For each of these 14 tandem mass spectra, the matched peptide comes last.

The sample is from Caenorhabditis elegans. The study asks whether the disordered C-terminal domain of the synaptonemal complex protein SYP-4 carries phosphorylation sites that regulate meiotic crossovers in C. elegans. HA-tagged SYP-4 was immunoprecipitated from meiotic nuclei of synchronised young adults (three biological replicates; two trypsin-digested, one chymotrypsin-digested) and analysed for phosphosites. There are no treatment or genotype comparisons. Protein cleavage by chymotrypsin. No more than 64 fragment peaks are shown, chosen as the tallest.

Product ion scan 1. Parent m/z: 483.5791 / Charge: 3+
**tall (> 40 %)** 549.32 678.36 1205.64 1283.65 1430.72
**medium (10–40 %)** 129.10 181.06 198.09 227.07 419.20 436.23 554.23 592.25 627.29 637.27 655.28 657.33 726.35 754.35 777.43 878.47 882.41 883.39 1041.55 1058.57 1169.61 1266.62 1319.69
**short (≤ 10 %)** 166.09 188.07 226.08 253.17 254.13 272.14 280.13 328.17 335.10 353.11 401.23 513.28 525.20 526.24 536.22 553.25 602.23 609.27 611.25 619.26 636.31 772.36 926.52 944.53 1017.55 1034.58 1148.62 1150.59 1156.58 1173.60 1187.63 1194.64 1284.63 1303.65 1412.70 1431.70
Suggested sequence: QDGNRTVEIRNF
ID confidence: 0.99
Other contenders: none in contention
What each peak is: 166.09 y1+ +F, 280.13 y2+ +N, 436.23 y3+ +R, 549.32 y4+ +I, 678.36 y5+ +E, 777.43 y6+ +V, 878.47 y7+ +T, 1034.58 y8+ +R, 1148.62 y9+ +N, 1205.64 y10+ +G, 1169.61 b10+, 1283.65 b11+ +N, 419.20 y3-NH3+, 1017.55 y8-NH3+, 1187.63 y10-H2O+, 1303.65 y11-NH3+, 226.08 b2-H2O+, 227.07 b2-NH3+, 553.25 b5-H2O+, 554.23 b5-NH3+, 655.28 b6-NH3+, 754.35 b7-NH3+, 882.41 b8-H2O+, 883.39 b8-NH3+, 1266.62 b11-NH3+, 328.17 int(GNR), 513.28 int(EIRN)

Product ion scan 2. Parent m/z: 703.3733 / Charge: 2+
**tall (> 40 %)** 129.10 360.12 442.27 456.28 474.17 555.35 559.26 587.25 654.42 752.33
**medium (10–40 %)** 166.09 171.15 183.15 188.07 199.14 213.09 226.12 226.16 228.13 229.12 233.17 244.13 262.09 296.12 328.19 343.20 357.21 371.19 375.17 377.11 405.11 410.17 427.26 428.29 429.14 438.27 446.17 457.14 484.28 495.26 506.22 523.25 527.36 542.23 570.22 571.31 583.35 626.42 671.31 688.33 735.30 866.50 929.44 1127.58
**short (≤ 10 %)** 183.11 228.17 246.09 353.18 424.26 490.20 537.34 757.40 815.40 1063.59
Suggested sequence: VVKDLVPDM(+15.99)NLF
ID confidence: 0.99
Other contenders: none in contention
What each peak is: 166.09 y1+ +F, 752.33 y6+, 199.14 b2+ +VV, 442.27 b4+ +KD, 555.35 b5+ +L, 654.42 b6+ +V, 866.50 b8+ +PD, 1127.58 b10+ +M(+15.99)N, 688.33 y6-CH4SO+, 735.30 y6-NH3+, 424.26 b4-H2O+, 537.34 b5-H2O+, 1063.59 b10-CH4SO+, 171.15 a2+, 527.36 a5+, 626.42 a6+, 328.19 int(DLV), 343.20 int(VKD), 357.21 int(KDL), 360.12 int(PDM(+15.99)), 375.17 int(M(+15.99)NL), 377.11 int(DM(+15.99)N), 456.28 int(VKDL), 474.17 int(PDM(+15.99)N), 490.20 int(DM(+15.99)NL), 587.25 int(PDM(+15.99)NL)

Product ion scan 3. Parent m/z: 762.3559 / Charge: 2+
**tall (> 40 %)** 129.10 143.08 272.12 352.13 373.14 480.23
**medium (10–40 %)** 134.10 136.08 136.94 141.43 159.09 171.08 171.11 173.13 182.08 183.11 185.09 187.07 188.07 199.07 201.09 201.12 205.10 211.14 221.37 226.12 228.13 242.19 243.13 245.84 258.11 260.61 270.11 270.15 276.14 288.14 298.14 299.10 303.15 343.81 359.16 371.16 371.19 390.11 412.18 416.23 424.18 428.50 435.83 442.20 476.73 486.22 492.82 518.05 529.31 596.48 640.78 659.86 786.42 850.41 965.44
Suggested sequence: AAESTVDGEAIKM(+15.99)W
ID confidence: 0.99
Other contenders: none in contention
What each peak is: 205.10 y1+ +W, 352.13 y2+ +M(+15.99), 480.23 y3+ +K, 850.41 y7+, 965.44 y8+ +D, 143.08 b2+ +AA, 272.12 b3+ +E, 359.16 b4+ +S, 288.14 y2-CH4SO+, 416.23 y3-CH4SO+, 529.31 y4-CH4SO+, 786.42 y7-CH4SO+, 442.20 b5-H2O+, 258.11 int(GEA), 371.19 int(GEAI), 373.14 int(DGEA), 159.09 immonium W

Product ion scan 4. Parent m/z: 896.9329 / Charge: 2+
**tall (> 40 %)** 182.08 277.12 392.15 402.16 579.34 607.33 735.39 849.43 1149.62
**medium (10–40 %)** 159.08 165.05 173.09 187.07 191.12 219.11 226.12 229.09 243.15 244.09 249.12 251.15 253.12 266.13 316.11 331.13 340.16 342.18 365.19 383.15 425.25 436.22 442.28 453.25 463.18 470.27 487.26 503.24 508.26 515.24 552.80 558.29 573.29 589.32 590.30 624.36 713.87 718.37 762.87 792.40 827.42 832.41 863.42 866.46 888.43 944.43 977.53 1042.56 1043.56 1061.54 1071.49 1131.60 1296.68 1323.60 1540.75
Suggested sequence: KNNLHQNKTAFEDAY
ID confidence: 0.99
Other contenders: none in contention
What each peak is: 182.08 y1+ +Y, 253.12 y2+ +A, 944.43 y8+, 1323.60 y11+ +HQN, 243.15 b2+ +KN, 470.27 b4+ +NL, 607.33 b5+ +H, 735.39 b6+ +Q, 849.43 b7+ +N, 977.53 b8+ +K, 1149.62 b10+ +TA, 1296.68 b11+ +F, 1540.75 b13+ +ED, 226.12 b2-NH3+, 340.16 b3-NH3+, 453.25 b4-NH3+, 589.32 b5-H2O+, 590.30 b5-NH3+, 718.37 b6-NH3+, 832.41 b7-NH3+, 1131.60 b10-H2O+, 442.28 a4+, 579.34 a5+, 888.43 prec-NH3++, 159.08 int(DA-CO), 173.09 int(TA), 187.07 int(DA), 191.12 int(AF-CO), 219.11 int(AF), 229.09 int(NN), 249.12 int(FE-CO), 251.15 int(LH), 266.13 int(HQ), 277.12 int(FE), 316.11 int(EDA), 342.18 int(NNL), 365.19 int(NLH), 392.15 int(FED), 463.18 int(AFED), 508.26 int(HQNK)

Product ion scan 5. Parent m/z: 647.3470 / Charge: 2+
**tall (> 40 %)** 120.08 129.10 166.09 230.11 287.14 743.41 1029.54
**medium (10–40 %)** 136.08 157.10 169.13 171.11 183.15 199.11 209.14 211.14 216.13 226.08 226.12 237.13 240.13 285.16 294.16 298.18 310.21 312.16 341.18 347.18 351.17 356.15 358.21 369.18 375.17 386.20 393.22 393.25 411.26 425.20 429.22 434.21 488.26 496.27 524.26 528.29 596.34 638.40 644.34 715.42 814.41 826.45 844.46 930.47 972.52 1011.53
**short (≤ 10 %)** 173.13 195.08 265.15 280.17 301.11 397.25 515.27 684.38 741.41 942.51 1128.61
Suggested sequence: SKMSPIVTQGVF
ID confidence: 0.99
Other contenders: none in contention
What each peak is: 166.09 y1+ +F, 265.15 y2+ +V, 216.13 b2+ +SK, 347.18 b3+ +M, 434.21 b4+ +S, 644.34 b6+ +PI, 743.41 b7+ +V, 844.46 b8+ +T, 972.52 b9+ +Q, 1029.54 b10+ +G, 515.27 b10++, 1128.61 b11+ +V, 199.11 b2-NH3+, 826.45 b8-H2O+, 1011.53 b10-H2O+, 715.42 a7+, 280.17 int(SPI-H2O), 285.16 int(QGV), 287.14 int(TQG), 298.18 int(SPI), 310.21 int(PIV), 386.20 int(VTQG), 397.25 int(SPIV), 411.26 int(PIVT), 429.22 int(MSPI), 596.34 int(PIVTQG), 120.08 immonium F

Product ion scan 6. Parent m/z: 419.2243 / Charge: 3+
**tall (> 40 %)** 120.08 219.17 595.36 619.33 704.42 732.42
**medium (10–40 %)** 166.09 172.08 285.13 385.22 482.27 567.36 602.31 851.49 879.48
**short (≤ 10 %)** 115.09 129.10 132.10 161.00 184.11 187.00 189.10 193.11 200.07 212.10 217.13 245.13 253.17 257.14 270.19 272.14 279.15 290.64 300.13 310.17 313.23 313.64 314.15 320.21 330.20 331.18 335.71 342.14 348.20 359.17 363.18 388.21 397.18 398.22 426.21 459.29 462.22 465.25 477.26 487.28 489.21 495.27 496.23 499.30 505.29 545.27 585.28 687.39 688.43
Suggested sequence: IRDPIHFPNF
ID confidence: 0.99
Other contenders: none in contention
What each peak is: 166.09 y1+ +F, 270.19 b2+ +IR, 385.22 b3+ +D, 193.11 b3++, 482.27 b4+ +P, 595.36 b5+ +I, 732.42 b6+ +H, 879.48 b7+ +F, 359.17 y3-H2O+, 253.17 b2-NH3+, 184.11 b3-H2O++, 465.25 b4-NH3+, 567.36 a5+, 704.42 a6+, 851.49 a7+, 212.10 int(PN), 217.13 int(FP-CO), 245.13 int(FP), 257.14 int(HF-CO), 272.14 int(RD), 285.13 int(HF), 348.20 int(PIH), 398.22 int(IHF), 495.27 int(PIHF), 496.23 int(HFPN), 120.08 immonium F

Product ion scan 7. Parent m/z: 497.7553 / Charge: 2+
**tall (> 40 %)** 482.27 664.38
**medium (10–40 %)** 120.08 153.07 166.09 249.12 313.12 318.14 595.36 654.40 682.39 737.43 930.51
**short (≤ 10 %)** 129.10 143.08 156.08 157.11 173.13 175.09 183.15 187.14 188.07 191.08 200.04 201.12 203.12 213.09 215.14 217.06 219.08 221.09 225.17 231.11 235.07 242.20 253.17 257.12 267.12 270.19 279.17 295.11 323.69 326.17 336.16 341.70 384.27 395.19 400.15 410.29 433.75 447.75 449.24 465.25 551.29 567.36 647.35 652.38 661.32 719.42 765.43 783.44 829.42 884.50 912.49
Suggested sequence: RLPDISM(+15.99)F
ID confidence: 0.99
Other contenders: none in contention
What each peak is: 166.09 y1+ +F, 313.12 y2+ +M(+15.99), 400.15 y3+ +S, 270.19 b2+ +RL, 482.27 b4+ +PD, 595.36 b5+ +I, 682.39 b6+ +S, 341.70 b6++, 829.42 b7+ +M(+15.99), 249.12 y2-CH4SO+, 295.11 y2-H2O+, 336.16 y3-CH4SO+, 449.24 y4-CH4SO+, 661.32 y6-CH4SO+, 253.17 b2-NH3+, 465.25 b4-NH3+, 664.38 b6-H2O+, 765.43 b7-CH4SO+, 242.20 a2+, 567.36 a5+, 654.40 a6+, 173.13 int(IS-CO), 201.12 int(IS), 213.09 int(PD), 217.06 int(SM(+15.99)-H2O), 235.07 int(SM(+15.99)), 326.17 int(LPD), 120.08 immonium F

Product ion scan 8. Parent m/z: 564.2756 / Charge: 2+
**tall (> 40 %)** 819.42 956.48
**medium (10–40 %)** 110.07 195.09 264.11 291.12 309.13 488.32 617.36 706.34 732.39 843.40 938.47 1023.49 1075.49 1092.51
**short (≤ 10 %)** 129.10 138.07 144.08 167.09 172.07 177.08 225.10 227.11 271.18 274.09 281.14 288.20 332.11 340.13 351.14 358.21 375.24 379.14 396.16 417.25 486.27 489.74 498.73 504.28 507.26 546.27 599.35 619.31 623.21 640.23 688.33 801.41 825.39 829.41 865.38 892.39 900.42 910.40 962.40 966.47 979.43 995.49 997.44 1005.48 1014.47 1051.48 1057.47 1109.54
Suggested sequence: NGHSDEISRL
ID confidence: 0.99
Other contenders: none in contention
What each peak is: 288.20 y2+ +RL, 375.24 y3+ +S, 488.32 y4+ +I, 617.36 y5+ +E, 732.39 y6+ +D, 819.42 y7+ +S, 956.48 y8+ +H, 507.26 y9++ +G, 172.07 b2+ +NG, 309.13 b3+ +H, 396.16 b4+ +S, 640.23 b6+ +DE, 498.73 b9++ +ISR, 271.18 y2-NH3+, 358.21 y3-NH3+, 599.35 y5-H2O+, 801.41 y7-H2O+, 938.47 y8-H2O+, 995.49 y9-H2O+, 291.12 b3-H2O+, 379.14 b4-NH3+, 623.21 b6-NH3+, 979.43 b9-NH3+, 144.08 a2+, 281.14 a3+, 167.09 int(GH-CO), 195.09 int(GH), 225.10 int(HS), 332.11 int(SDE), 340.13 int(HSD), 486.27 int(EISR), 110.07 immonium H

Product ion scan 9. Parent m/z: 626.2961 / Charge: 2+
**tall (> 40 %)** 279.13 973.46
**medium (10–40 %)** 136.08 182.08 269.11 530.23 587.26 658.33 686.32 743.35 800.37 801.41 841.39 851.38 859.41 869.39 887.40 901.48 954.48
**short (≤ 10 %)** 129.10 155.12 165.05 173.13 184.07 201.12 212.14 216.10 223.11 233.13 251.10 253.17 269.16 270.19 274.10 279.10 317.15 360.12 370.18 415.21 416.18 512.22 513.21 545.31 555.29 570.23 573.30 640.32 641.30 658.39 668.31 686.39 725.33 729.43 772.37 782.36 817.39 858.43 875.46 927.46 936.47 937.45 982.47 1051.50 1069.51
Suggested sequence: IRESSIDGDPY
ID confidence: 0.99
Other contenders: none in contention
What each peak is: 182.08 y1+ +Y, 279.13 y2+ +P, 270.19 b2+ +IR, 573.30 b5+ +ESS, 686.39 b6+ +I, 801.41 b7+ +D, 858.43 b8+ +G, 973.46 b9+ +D, 253.17 b2-NH3+, 555.29 b5-H2O+, 545.31 a5+, 658.39 a6+, 173.13 int(SI-CO), 201.12 int(SI), 136.08 immonium Y

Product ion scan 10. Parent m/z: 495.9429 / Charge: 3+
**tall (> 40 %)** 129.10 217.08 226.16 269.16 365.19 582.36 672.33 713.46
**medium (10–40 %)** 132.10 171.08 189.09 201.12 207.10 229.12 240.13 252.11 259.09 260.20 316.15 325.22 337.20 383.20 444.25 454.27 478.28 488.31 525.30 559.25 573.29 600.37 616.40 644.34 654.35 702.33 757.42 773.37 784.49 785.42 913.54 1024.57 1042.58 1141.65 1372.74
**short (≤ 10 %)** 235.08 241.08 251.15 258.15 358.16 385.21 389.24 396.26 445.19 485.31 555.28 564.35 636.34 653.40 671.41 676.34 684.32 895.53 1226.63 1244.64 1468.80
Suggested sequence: KSEVEEAPKVEKL
ID confidence: 0.98
Other contenders: none in contention
What each peak is: 132.10 y1+ +L, 260.20 y2+ +K, 389.24 y3+ +E, 488.31 y4+ +V, 616.40 y5+ +K, 713.46 y6+ +P, 784.49 y7+ +A, 913.54 y8+ +E, 1042.58 y9+ +E, 1141.65 y10+ +V, 444.25 b4+, 573.29 b5+ +E, 702.33 b6+ +E, 773.37 b7+ +A, 1226.63 b11+, 895.53 y8-H2O+, 1024.57 y9-H2O+, 555.28 b5-H2O+, 684.32 b6-H2O+, 316.15 int(SEV), 325.22 int(PKV), 358.16 int(EVE), 396.26 int(APKV), 445.19 int(SEVE), 454.27 int(PKVE), 485.31 int(KVEK), 582.36 int(PKVEK)

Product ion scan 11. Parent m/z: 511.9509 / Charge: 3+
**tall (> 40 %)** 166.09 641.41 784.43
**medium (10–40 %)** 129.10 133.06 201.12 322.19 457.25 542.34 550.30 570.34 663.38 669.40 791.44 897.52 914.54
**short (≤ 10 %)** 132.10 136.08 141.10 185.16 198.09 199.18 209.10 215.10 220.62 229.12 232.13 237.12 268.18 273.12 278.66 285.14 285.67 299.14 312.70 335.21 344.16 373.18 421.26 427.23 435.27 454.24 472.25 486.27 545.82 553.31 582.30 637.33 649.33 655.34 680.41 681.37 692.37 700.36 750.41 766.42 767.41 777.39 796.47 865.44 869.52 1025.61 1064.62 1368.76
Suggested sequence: KRGDLVDIKTNGAF
ID confidence: 0.99
Other contenders: none in contention
What each peak is: 166.09 y1+ +F, 237.12 y2+ +A, 637.33 y6+, 750.41 y7+ +I, 865.44 y8+ +D, 457.25 b4+, 570.34 b5+ +L, 285.67 b5++, 669.40 b6+ +V, 335.21 b6++, 784.43 b7+ +D, 897.52 b8+ +I, 1025.61 b9+ +K, 1368.76 b13+, 268.18 b2-NH3+, 220.62 b4-NH3++, 553.31 b5-NH3+, 766.42 b7-H2O+, 767.41 b7-NH3+, 542.34 a5+, 641.41 a6+, 869.52 a8+, 201.12 int(DL-CO), 215.10 int(VD), 229.12 int(DL), 273.12 int(TNG), 344.16 int(TNGA)

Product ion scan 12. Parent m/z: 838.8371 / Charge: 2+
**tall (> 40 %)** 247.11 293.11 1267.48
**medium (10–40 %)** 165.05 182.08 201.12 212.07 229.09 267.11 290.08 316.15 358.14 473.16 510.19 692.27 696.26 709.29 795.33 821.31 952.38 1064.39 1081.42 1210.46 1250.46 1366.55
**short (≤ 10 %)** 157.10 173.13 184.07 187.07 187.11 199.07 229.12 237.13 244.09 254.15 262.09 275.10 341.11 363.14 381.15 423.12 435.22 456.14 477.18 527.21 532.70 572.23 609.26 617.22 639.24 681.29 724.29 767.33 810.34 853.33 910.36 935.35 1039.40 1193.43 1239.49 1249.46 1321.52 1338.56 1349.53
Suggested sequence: NNEDVHENEEGVEY
ID confidence: 0.99
Other contenders: none in contention
What each peak is: 182.08 y1+ +Y, 229.09 b2+ +NN, 358.14 b3+ +E, 473.16 b4+ +D, 572.23 b5+ +V, 709.29 b6+ +H, 952.38 b8+ +EN, 1081.42 b9+ +E, 1210.46 b10+ +E, 1267.48 b11+ +G, 1366.55 b12+ +V, 293.11 y2-H2O+, 212.07 b2-NH3+, 341.11 b3-NH3+, 456.14 b4-NH3+, 692.27 b6-NH3+, 821.31 b7-NH3+, 935.35 b8-NH3+, 1064.39 b9-NH3+, 532.70 b9-NH3++, 1193.43 b10-NH3+, 1249.46 b11-H2O+, 1250.46 b11-NH3+, 1349.53 b12-NH3+, 681.29 a6+, 1239.49 a11+, 1338.56 a12+, 157.10 int(GV), 187.07 int(EG), 201.12 int(VE-CO), 229.12 int(VE), 237.13 int(VH), 244.09 int(NE), 267.11 int(HE), 363.14 int(HEN-H2O), 381.15 int(HEN), 510.19 int(HENE)

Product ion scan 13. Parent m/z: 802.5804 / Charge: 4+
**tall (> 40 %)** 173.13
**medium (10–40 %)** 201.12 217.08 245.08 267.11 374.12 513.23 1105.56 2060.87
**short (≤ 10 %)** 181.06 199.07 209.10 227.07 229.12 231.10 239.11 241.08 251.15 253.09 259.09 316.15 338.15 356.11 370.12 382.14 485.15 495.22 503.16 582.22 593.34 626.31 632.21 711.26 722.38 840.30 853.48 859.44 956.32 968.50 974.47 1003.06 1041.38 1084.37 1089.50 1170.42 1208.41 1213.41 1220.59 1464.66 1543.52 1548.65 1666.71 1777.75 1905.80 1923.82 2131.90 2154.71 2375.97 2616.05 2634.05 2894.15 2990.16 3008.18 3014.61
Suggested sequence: SIDEEEEDEAHEQSDEDDHDVKIHEDL
ID confidence: 0.99
Other contenders: none in contention
What each peak is: 513.23 y4+, 626.31 y5+ +I, 853.48 y7+ +VK, 968.50 y8+ +D, 1105.56 y9+ +H, 1220.59 y10+ +D, 1464.66 y12+ +ED, 1666.71 y14+ +SD, 1923.82 y16+ +EQ, 2060.87 y17+ +H, 2131.90 y18+ +A, 2375.97 y20+ +DE, 2634.05 y22+ +EE, 1003.06 y25+++ +DEE, 201.12 b2+ +SI, 316.15 b3+ +D, 229.12 y2-H2O+, 495.22 y4-H2O+, 1777.75 y15-NH3+, 1905.80 y16-H2O+, 2616.05 y22-H2O+, 2990.16 y25-NH3+, 173.13 a2+, 209.10 int(AH), 217.08 int(DE-CO), 227.07 int(DE-H2O), 231.10 int(EE-CO), 239.11 int(HE-CO), 241.08 int(EE-H2O), 245.08 int(DE), 251.15 int(IH), 253.09 int(DH), 259.09 int(EE), 267.11 int(HE), 338.15 int(EAH), 356.11 int(DEE-H2O), 374.12 int(DEE), 382.14 int(HED), 503.16 int(DEEE)

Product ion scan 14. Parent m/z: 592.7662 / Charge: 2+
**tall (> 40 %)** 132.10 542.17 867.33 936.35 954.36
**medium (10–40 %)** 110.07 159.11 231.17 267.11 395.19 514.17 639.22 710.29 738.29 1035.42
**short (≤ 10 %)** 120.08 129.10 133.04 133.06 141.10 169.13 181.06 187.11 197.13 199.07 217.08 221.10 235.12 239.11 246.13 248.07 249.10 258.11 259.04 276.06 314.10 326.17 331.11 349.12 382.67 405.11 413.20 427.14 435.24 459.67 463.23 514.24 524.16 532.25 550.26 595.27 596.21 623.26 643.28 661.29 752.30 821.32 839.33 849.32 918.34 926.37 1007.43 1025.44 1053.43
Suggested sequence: DC(+57.02)EHPVESVL
ID confidence: 0.99
Other contenders: none in contention
What each peak is: 132.10 y1+ +L, 231.17 y2+ +V, 276.06 b2+ +DC(+57.02), 405.11 b3+ +E, 542.17 b4+ +H, 639.22 b5+ +P, 738.29 b6+ +V, 867.33 b7+ +E, 954.36 b8+ +S, 1053.43 b9+ +V, 524.16 b4-H2O+, 849.32 b7-H2O+, 936.35 b8-H2O+, 1035.42 b9-H2O+, 248.07 a2+, 514.17 a4+, 710.29 a6+, 839.33 a7+, 926.37 a8+, 1025.44 a9+, 159.11 int(SV-CO), 169.13 int(PV-CO), 187.11 int(SV), 197.13 int(PV), 199.07 int(ES-H2O), 217.08 int(ES), 235.12 int(HP), 239.11 int(EH-CO), 249.10 int(EH-H2O), 267.11 int(EH), 326.17 int(PVE), 413.20 int(PVES), 427.14 int(C(+57.02)EH), 463.23 int(EHPV), 110.07 immonium H, 133.04 immonium C(cam)